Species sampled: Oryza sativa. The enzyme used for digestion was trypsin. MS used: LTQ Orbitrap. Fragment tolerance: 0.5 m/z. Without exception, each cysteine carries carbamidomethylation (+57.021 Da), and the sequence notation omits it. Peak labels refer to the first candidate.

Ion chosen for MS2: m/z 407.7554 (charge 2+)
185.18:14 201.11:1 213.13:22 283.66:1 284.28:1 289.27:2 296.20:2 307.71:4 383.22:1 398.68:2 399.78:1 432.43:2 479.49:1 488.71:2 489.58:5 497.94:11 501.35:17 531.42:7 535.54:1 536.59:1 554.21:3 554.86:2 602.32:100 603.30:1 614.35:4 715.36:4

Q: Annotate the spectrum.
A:
a_2 185.18
b_2 213.13
p-H2O(2+) 398.68
y_4 432.43
y_5 531.42
y_6 602.32
y_6 M+1 603.30
y_7 715.36

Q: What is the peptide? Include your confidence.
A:
- VLAVDAVK, near certain

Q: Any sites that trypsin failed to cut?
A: It has none.